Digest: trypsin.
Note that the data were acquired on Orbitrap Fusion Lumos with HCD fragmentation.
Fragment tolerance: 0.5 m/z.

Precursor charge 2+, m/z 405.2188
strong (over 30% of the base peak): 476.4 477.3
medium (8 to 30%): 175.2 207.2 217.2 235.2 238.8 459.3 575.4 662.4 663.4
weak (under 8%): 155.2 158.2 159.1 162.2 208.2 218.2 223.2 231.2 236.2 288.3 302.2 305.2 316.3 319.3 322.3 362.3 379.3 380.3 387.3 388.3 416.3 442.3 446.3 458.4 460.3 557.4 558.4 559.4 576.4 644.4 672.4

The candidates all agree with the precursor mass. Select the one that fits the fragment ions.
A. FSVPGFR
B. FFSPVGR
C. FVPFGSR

The answer is A.

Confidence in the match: near certain
Fragment annotation:
m/z 175.2: y1 +R
m/z 379.3: y3 +GF
m/z 476.4: y4 +P
m/z 238.8: y4^2
m/z 575.4: y5 +V
m/z 288.3: y5^2
m/z 662.4: y6 +S
m/z 235.2: b2 +FS
m/z 362.3: y3-NH3
m/z 458.4: y4-H2O
m/z 459.3: y4-NH3
m/z 217.2: b2-H2O
m/z 316.3: b3-H2O
m/z 207.2: a2
m/z 380.3: y3 M+1
m/z 477.3: y4 M+1
m/z 576.4: y5 M+1
m/z 663.4: y6 M+1